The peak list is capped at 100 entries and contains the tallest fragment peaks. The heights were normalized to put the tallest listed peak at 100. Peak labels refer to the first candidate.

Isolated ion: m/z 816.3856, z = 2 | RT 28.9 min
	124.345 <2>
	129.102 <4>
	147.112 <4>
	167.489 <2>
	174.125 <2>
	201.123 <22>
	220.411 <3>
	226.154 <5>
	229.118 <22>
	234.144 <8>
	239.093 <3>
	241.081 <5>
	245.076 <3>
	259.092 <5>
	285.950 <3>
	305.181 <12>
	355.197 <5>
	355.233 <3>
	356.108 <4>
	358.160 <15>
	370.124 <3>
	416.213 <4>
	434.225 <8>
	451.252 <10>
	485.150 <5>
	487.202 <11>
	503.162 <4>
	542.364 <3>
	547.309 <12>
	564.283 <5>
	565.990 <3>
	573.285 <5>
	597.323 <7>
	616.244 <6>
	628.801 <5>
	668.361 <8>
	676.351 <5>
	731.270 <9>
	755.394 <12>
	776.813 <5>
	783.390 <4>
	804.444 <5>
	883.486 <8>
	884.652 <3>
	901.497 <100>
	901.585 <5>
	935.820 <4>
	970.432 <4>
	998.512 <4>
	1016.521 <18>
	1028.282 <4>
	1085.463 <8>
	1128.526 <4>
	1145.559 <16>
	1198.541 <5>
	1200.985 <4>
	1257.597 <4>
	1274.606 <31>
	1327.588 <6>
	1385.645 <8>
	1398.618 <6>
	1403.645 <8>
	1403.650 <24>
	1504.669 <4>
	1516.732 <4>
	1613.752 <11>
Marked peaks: 147.11 (y1); 234.14 (y2); 305.18 (y3); 434.23 (y4); 547.31 (y5); 676.35 (y6); 804.44 (y7); 901.50 (y8); 451.25 (y8²⁺); 1016.52 (y9); 1145.56 (y10); 573.29 (y10²⁺); 1274.61 (y11); 1403.65 (y12); 1516.73 (y13); 229.12 (b2); 358.16 (b3); 487.20 (b4); 616.24 (b5); 731.27 (b6); 1085.46 (b9); 1198.54 (b10); 1327.59 (b11); 1398.62 (b12); 129.10 (y1-H2O); 416.21 (y4-H2O); 883.49 (y8-H2O); 998.51 (y9-H2O); 564.28 (y10-H2O²⁺); 628.80 (y11-H2O²⁺); 1385.65 (y12-H2O); 201.12 (a2); 226.15 (internal PK); 241.08 (internal EE-H2O); 245.08 (internal ED); 259.09 (internal EE); 355.20 (internal PKE); 503.16 (internal EEED); 597.32 (internal PKEIE); 668.36 (internal PKEIEA)
Possible sequences:
1) DLEEEDPKEIEASK	confident
Calculated mass: 1630.7574 Da
Mass error: -0.4 ppm
From protein: Succinate--CoA ligase [ADP-forming] subunit beta (sucC, P66871)
Protein's organism: Staphylococcus aureus
Observed mass: 1630.757 Da
Order not fixed by the main ion series: none

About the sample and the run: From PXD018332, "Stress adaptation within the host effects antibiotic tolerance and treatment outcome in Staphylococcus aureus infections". The specimen is from Staphylococcus aureus. Proteins were cut into peptides with trypsin. These spectra were measured on Q Exactive.